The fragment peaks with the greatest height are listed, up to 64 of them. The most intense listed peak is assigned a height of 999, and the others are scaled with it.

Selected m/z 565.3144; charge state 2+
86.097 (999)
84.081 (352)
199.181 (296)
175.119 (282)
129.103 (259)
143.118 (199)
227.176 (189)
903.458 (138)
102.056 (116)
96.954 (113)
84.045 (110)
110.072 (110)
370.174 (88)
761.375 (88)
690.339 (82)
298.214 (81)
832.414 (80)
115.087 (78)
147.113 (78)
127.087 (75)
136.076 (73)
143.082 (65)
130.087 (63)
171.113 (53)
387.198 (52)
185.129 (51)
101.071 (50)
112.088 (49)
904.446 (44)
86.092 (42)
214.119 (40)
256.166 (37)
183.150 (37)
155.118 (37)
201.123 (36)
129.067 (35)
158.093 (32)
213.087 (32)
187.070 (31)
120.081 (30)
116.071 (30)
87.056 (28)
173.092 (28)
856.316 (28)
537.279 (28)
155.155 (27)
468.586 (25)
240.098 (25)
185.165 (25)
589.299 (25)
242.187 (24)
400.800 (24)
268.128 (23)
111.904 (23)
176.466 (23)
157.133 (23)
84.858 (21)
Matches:
1) LLAAATTTPDR (confidence 99%)
Modifications: none
Molecular formula: C48H84N14O17
Theoretical neutral mass: 1128.6139 Da
Mass error: +0.3 ppm
Intensity explained: 55%
Backbone bonds with an ion: 7 of 10
Labelled peaks: immonium L/I (86.097), immonium R-NH3 (112.088), internal AA-CO (115.087), internal AA (143.082), internal LA-CO (157.133), y1-NH3 (158.093), internal AT (173.092), y1 (175.119), internal LA (185.129), a2 (199.181), internal PD (213.087), internal AAA (214.119), b2 (227.176), internal LAA (256.166), b3 (298.214), y3-NH3 (370.174), y3 (387.198), y5 (589.299), y6 (690.339), y7 (761.375), y8 (832.414), y9 (903.458)

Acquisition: Digestion enzyme: trypsin. Fragmentation by HCD.